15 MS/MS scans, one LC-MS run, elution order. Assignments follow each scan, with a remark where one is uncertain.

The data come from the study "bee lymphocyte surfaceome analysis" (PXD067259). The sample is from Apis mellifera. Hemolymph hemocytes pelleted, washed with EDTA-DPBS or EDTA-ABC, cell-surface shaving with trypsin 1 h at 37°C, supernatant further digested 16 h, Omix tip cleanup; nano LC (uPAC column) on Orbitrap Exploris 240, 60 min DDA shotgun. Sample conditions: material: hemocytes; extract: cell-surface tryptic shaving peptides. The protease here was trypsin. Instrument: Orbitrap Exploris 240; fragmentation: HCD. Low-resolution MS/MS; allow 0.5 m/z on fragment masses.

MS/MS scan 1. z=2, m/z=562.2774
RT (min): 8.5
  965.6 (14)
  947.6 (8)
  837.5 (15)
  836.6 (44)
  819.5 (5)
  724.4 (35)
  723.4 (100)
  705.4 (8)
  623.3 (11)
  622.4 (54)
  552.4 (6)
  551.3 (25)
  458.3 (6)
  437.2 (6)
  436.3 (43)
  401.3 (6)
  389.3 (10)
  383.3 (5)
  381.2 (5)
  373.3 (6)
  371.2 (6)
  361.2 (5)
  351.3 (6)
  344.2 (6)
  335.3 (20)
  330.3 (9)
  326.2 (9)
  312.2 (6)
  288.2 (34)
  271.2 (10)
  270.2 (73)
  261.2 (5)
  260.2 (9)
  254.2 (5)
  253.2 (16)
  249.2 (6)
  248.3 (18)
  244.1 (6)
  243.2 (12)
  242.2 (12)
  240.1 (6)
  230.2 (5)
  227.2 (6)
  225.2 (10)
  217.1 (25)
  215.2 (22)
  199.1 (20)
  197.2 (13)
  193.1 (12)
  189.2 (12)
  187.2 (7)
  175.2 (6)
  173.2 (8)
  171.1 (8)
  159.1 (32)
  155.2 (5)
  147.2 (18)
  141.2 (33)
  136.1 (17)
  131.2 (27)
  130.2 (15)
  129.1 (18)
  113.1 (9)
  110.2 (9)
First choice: ASELTADTSTK - 0.99
Interpreted peaks: y7 723.4, b3-H2O 270.2, y6 622.4, y8 836.6, y4 436.3, y7 13C 724.4, b3 288.2, b2-H2O 141.2, b2 159.1, a2 131.2, y5 551.3, y3 335.3, y1-H2O 129.1, y2 248.3, y1 147.2, y8 13C 837.5, y9 965.6, y6 13C 623.3, a3 260.2, y7-H2O 705.4, y9-H2O 947.6, b4 401.3, a4 373.3, y4 13C 437.2, y5 13C 552.4, y8-NH3 819.5, b4-H2O 383.3, y2-H2O 230.2

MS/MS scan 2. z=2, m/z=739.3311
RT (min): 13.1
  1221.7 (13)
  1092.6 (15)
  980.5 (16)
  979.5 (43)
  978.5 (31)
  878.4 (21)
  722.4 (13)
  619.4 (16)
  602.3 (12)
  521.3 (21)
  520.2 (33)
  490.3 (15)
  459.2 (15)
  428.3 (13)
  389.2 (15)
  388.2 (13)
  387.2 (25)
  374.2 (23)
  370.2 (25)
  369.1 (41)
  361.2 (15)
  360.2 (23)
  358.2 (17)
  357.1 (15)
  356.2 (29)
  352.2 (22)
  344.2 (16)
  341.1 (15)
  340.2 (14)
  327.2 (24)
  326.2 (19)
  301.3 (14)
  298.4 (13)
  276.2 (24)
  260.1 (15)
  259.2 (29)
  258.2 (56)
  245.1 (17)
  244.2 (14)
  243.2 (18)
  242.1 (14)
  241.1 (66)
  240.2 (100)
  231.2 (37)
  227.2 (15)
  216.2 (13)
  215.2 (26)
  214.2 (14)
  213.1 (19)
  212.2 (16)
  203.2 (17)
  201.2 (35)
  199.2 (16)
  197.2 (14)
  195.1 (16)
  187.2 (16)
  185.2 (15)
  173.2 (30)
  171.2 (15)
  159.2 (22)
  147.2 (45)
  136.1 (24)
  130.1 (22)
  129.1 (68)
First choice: EQEITEEVDEEK - 0.99
Interpreted peaks: b2-H2O 240.2, y1-H2O 129.1, b2 258.2, y1 147.2, b3-H2O 369.1, y4 520.2, y8 978.5, b3 387.2, y2 276.2, y5 619.4

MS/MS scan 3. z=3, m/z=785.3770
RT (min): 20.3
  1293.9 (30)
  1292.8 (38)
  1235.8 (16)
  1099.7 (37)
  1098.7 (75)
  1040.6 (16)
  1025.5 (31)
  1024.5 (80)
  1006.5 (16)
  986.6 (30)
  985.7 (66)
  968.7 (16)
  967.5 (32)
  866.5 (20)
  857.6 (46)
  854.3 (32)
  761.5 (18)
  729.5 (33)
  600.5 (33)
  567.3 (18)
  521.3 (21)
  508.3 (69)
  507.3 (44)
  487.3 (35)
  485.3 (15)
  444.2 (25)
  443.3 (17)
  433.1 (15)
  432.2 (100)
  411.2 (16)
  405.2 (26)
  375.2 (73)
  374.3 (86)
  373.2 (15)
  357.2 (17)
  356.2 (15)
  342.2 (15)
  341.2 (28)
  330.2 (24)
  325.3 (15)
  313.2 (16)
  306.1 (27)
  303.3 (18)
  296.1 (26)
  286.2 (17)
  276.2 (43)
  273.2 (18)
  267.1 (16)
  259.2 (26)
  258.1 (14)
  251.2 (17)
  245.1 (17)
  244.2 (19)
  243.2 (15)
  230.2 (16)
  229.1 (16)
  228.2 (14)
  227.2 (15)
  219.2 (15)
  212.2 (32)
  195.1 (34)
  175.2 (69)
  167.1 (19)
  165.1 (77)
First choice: M[Oxidation]QEDQGQTQGHLQQELIAQR - 0.99
Interpreted peaks: y3 374.3, y9 1098.7, y1 175.2, y13^3+ 508.3, y8 985.7, y7 857.6, b2 276.2, y11 1292.8, y9 13C 1099.7, y4 487.3, y5 600.5, y6 729.5, y15^2+ 854.3, y8 13C 986.6, y11 13C 1293.9, b3 405.2, b2-NH3 259.2, y2 303.3, y13^2+ 761.5, y2-NH3 286.2, y10 1235.8, b2-H2O 258.1

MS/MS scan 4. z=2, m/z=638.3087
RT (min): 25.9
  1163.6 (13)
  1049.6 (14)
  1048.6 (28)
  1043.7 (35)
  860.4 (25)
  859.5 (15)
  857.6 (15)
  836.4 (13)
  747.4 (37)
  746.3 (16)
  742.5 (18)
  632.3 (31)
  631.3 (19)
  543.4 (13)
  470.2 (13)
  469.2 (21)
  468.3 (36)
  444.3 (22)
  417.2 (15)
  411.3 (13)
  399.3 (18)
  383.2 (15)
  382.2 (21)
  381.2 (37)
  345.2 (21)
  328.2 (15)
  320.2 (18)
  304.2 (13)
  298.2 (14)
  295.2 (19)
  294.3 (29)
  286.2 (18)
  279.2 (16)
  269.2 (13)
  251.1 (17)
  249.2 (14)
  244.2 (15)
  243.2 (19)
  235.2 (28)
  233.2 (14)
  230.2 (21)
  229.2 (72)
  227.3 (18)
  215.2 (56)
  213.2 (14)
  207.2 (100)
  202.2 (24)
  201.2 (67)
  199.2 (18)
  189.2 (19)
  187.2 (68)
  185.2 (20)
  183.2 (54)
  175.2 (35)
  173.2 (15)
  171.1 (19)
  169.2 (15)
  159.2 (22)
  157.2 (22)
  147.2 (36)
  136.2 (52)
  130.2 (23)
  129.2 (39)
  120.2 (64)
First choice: LDSTLDYSSFK - 0.99
Interpreted peaks: b2 229.2, a2 201.2, imm. F 120.2, imm. Y 136.2, y1-H2O 129.2, y3 381.2, y1 147.2, y4 468.3, y2 294.3, y5 631.3, b4-H2O 399.3, y6 746.3, b4 417.2, y7 859.5, b3-H2O 298.2

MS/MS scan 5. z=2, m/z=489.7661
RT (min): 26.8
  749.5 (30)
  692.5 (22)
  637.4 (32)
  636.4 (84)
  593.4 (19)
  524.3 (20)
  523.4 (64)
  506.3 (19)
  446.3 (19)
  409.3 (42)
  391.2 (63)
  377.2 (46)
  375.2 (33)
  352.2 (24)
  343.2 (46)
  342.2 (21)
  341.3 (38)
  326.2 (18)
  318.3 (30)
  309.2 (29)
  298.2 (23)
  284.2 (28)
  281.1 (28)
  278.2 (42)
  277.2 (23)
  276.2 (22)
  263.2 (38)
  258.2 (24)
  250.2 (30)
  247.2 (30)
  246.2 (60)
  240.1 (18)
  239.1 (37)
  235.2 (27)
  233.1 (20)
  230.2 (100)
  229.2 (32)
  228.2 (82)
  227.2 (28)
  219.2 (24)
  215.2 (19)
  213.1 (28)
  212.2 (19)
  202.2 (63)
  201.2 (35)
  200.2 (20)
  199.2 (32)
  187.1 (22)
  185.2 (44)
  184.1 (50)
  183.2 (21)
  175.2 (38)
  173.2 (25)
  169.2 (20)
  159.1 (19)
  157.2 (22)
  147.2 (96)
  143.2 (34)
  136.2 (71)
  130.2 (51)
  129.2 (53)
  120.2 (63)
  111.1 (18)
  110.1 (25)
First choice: NDLLNYVK - 0.99
Interpreted peaks: b2 230.2, y1 147.2, y5 636.4, y2-H2O 228.2, imm. Y 136.2, y4 523.4, a2 202.2, y3-H2O 391.2, y2 246.2, y1-H2O 129.2, b3 343.2, y3 409.3, y5 13C 637.4, y6 749.5, b2-NH3 213.1, y4 13C 524.3, b2-H2O 212.2, y4-NH3 506.3, b3-NH3 326.2

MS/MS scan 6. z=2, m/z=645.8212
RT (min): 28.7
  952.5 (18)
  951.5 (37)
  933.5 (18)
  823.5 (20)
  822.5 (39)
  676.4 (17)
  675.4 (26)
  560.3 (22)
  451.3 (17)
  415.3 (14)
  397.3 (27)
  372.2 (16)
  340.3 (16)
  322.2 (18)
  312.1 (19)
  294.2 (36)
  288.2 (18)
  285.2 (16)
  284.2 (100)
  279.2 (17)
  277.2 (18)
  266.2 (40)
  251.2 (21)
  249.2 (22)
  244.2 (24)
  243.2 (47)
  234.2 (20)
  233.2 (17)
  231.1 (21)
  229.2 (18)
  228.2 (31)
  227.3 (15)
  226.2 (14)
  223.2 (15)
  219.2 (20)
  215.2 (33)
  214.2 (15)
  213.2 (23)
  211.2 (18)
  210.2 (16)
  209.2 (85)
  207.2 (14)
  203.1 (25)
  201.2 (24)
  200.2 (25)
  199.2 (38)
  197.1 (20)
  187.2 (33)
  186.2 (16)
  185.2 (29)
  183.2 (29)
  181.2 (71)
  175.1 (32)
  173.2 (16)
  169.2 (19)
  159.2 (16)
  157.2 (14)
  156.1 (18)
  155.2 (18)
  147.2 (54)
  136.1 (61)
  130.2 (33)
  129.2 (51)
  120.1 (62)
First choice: EPIEFDYLHK - 0.99
Interpreted peaks: y2 284.2, b2-H2O 209.2, imm. F 120.1, imm. Y 136.1, y1 147.2, y1-H2O 129.2, y2-H2O 266.2, y6 822.5, a2 199.2, y7 951.5, y3 397.3, y5 675.4, y4 560.3, y6 13C 823.5, a3 312.1, y7 13C 952.5, y7-H2O 933.5, b3-H2O 322.2, b4-H2O 451.3, b3 340.3

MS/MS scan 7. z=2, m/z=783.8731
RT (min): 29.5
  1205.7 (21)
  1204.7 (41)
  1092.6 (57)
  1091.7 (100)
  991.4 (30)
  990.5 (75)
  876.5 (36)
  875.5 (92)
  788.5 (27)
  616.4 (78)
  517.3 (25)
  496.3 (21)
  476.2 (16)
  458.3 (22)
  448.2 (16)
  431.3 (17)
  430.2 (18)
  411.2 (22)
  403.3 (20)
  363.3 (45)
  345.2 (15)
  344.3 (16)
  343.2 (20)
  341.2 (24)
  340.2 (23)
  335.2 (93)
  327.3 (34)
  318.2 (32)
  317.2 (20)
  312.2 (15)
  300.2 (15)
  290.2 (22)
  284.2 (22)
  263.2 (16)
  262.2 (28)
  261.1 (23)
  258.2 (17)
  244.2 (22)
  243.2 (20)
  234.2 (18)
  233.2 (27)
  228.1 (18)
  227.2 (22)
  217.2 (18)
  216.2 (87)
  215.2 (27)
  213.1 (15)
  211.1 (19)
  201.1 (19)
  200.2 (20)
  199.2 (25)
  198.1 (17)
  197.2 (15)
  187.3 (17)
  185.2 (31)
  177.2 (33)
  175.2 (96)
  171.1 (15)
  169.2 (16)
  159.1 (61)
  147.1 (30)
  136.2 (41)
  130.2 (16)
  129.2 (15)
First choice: TGGFLTDSGDVNLDR - 0.99
Interpreted peaks: y10 1091.7, y1 175.2, a4 335.2, y8 875.5, b3 216.2, y5 616.4, y9 990.5, b2 159.1, y10 13C 1092.6, b4 363.3, y11 1204.7, y8 13C 876.5, y9 13C 991.4, y7 788.5, y4 517.3, y2 290.2, b5-H2O 458.3, y11 13C 1205.7, y3 403.3, b3-H2O 198.1, b5 476.2, a5 448.2

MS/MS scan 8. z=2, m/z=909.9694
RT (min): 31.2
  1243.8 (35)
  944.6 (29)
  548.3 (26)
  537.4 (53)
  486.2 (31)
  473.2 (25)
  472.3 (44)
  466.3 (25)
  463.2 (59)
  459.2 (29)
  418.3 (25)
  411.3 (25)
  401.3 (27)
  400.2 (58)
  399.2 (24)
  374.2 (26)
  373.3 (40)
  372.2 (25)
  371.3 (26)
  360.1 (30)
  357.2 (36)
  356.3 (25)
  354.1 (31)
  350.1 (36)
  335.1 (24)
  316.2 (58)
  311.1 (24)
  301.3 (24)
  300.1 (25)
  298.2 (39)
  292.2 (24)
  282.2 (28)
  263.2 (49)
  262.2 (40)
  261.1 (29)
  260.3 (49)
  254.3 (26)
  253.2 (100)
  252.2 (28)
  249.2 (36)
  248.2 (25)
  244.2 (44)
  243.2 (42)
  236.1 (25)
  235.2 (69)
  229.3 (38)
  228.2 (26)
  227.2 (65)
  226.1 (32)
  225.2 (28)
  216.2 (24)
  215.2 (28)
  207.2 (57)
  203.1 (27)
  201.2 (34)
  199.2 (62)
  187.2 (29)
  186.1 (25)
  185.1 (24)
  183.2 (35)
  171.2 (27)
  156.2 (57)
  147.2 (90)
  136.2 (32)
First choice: LSDM[Oxidation]LNNASNEQLLIK - 0.99
Interpreted peaks: y1 147.2, b4 463.2, b3 316.2, y2 260.3, y3 373.3, b3-H2O 298.2, b2-H2O 183.2, y11 1243.8, b2 201.2, y8 944.6, a5 548.3, y3-NH3 356.3

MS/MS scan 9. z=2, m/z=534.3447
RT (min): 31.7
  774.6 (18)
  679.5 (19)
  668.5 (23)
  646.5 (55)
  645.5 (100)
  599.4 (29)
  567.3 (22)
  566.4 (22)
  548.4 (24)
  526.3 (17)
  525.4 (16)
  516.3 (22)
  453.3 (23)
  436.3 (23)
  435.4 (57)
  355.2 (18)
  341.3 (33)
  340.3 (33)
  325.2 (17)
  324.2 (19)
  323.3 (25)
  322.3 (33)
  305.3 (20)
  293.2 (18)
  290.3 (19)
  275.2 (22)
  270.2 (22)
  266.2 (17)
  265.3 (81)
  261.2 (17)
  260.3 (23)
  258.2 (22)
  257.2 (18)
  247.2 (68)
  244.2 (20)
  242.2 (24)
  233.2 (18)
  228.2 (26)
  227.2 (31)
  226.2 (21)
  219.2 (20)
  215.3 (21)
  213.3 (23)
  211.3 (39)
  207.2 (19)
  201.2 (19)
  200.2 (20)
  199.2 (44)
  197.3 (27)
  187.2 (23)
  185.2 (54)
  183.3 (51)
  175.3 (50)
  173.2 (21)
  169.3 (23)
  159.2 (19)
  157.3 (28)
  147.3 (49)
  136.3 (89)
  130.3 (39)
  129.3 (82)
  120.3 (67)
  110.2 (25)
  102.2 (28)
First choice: KINLPLEIK - 0.75; PLIIENIKK - 0.05
More than one sequence is compatible with the scan.
Interpreted peaks (first sequence): y1 147.3, b6^2+ 340.3, y5 599.4, b5-H2O 548.4, b2 242.2, y2 260.3, b5 566.4, b6 679.5, precursor-H2O^2+ 525.4

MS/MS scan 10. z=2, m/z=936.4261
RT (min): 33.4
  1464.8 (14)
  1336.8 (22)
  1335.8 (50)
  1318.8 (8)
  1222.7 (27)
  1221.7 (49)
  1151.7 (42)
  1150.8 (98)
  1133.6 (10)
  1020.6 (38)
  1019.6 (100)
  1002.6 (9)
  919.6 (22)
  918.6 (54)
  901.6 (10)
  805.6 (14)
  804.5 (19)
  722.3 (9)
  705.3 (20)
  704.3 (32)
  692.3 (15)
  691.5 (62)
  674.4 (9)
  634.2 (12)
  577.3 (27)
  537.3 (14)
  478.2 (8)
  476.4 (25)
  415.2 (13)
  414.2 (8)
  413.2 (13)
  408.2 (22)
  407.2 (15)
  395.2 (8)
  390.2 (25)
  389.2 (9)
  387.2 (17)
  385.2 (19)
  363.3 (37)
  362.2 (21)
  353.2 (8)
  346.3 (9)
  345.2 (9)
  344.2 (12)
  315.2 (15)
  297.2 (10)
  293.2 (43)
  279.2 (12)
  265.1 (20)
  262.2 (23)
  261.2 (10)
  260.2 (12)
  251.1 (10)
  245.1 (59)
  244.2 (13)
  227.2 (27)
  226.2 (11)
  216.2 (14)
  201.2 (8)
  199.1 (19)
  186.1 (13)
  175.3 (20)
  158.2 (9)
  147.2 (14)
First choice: EDYENAMTNINTLTSR - 0.99
Interpreted peaks: y9 1019.6, y10 1150.8, y6 691.5, b2 245.1, y8 918.6, y12 1335.8, y11 1221.7, y10 13C 1151.7, y9 13C 1020.6, y3 363.3, b6-H2O 704.3, b2-H2O 227.2, y11 13C 1222.7, y5 577.3, y4 476.4, b3-H2O 390.2, y2 262.2, b3 408.2, y12 13C 1336.8, y8 13C 919.6, y1 175.3, y7 804.5, y6 13C 692.3, b4 537.3, y13 1464.8, y2-H2O 244.2, b5-NH3 634.2, y8-NH3 901.6, y3-NH3 346.3, y9-NH3 1002.6, y1-NH3 158.2, y6-NH3 674.4, b6 722.3

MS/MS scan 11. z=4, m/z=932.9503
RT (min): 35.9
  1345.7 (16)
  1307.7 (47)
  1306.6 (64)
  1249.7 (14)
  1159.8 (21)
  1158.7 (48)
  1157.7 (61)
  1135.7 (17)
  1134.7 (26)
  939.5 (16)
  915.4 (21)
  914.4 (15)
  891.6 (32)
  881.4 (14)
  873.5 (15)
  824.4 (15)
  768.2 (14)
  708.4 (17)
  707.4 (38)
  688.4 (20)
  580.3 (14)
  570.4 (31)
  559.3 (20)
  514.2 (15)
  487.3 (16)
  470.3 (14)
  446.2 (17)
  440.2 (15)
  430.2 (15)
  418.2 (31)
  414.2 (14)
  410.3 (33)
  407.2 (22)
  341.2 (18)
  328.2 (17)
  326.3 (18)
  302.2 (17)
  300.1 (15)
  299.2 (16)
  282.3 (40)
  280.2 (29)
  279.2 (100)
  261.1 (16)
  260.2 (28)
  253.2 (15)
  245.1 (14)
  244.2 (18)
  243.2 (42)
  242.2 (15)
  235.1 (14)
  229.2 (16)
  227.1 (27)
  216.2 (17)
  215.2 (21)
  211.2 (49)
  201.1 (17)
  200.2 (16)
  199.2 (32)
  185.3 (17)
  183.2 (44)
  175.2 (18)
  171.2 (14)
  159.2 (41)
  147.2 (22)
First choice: IEEDKKDDNVMESNVEVPLAQSTPENESNNIIK - 0.90
Interpreted peaks: y10 1157.7, y10 13C 1158.7, b2 243.2, y2 260.2, y1 147.2, a2 215.2, y6 688.4, y12 1345.7, b4 or y4 487.3, y8-NH3 914.4, b14^2+ or b22^3+ 824.4, y2-H2O 242.2

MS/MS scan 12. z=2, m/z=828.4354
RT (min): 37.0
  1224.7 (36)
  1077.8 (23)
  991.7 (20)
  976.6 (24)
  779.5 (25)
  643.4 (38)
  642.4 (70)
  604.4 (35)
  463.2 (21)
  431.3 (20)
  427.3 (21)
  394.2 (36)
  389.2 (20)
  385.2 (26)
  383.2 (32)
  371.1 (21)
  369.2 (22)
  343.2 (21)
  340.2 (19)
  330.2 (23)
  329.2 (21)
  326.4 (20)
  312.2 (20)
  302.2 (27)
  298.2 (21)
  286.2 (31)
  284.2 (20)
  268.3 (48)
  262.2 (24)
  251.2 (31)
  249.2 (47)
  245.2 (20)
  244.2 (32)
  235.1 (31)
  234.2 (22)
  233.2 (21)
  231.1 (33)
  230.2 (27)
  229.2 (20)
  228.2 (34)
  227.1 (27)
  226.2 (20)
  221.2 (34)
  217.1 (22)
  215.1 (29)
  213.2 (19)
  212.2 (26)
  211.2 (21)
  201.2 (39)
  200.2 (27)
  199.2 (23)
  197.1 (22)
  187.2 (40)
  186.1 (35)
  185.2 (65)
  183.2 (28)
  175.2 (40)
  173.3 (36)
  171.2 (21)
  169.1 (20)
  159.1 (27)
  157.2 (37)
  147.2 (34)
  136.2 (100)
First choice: YDDASIIVHPLDGIK - 0.65
Interpreted peaks: y6 642.4, y6 13C 643.4, b11 1224.7, b3 394.2, y1 147.2, a2 251.2, y7 779.5, y9 991.7

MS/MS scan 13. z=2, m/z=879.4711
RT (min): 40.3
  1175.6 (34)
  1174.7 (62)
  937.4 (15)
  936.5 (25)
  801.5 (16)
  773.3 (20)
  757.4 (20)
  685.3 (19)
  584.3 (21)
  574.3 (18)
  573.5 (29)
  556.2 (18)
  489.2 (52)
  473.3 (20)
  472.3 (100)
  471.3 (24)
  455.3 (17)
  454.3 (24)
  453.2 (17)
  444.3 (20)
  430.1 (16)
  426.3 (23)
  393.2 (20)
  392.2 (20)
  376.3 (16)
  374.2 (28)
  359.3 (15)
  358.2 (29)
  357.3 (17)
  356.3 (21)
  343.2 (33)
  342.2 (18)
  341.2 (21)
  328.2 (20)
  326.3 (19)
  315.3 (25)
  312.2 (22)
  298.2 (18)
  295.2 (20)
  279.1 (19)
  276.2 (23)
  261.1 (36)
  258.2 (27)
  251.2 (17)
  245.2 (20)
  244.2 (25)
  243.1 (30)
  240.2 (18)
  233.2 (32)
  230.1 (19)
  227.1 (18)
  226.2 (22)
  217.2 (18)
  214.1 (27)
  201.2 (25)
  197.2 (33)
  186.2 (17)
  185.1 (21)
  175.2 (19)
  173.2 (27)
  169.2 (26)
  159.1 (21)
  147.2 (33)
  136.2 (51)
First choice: KNDILPFEDITPVEK - 0.99
Interpreted peaks: y4 472.3, y10 1174.7, y10 13C 1175.6, y1 147.2, b2 243.1, b3 358.2, y5 573.5, y2-H2O 258.2, b4-NH3 or y4-H2O 454.3, b4 471.3, y2 276.2, b2-NH3 226.2, b3-NH3 341.2, b5 584.3, y4 13C 473.3, b4-H2O 453.2, y7 801.5

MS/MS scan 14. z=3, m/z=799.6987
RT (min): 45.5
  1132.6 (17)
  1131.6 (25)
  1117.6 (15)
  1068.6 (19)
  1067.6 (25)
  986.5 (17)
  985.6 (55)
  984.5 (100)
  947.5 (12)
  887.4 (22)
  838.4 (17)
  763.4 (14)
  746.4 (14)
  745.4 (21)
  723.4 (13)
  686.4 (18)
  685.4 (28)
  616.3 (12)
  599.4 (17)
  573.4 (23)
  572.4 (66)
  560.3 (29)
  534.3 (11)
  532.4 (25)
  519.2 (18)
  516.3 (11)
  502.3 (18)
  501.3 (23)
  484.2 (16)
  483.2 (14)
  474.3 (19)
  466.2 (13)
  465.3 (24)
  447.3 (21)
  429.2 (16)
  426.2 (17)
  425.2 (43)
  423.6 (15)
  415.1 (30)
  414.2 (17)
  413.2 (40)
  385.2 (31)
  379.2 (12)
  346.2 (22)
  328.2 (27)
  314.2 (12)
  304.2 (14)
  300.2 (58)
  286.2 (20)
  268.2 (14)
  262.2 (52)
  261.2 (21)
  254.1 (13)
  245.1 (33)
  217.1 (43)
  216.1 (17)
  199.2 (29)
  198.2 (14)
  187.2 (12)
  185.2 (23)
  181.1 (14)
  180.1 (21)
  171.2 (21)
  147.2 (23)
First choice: QSSESPFTTSTIM[Oxidation]PSDIFYDK - 0.99
Interpreted peaks: y8 984.5, y4 572.4, y8 13C 985.6, y2 262.2, y3 425.2, y5 685.4, y9 1131.6, b5-H2O 501.3, y1 147.2, y4 13C 573.4, y7 887.4, b5 519.2, b2 216.1, y9 13C 1132.6, y3 13C 426.2, b7 763.4, b2-H2O 198.2, b6 616.3

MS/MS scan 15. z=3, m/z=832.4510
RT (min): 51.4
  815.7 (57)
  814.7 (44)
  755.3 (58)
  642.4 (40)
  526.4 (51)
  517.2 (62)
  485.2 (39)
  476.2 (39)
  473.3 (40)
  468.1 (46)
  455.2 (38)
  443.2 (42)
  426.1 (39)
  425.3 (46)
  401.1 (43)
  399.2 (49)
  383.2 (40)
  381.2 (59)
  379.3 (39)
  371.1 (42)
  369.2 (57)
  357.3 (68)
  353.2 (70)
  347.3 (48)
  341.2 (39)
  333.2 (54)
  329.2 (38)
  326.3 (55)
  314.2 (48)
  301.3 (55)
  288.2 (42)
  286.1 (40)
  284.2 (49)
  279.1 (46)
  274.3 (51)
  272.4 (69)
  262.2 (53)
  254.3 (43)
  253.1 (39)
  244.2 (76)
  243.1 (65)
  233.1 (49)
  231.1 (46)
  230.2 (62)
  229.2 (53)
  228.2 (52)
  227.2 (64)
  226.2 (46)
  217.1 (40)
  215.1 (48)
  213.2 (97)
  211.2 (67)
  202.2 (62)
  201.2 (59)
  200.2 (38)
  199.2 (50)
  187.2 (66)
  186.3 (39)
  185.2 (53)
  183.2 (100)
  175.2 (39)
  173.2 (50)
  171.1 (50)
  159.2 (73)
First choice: [Gln->pyro-Glu]-QSSLENIWGLISIQTPDLGLLSK - 0.90
Interpreted peaks: imm. W 159.2, y5 517.2, b7 755.3, b2 199.2, a2 171.1, b4 399.2, y3 347.3, b3 286.1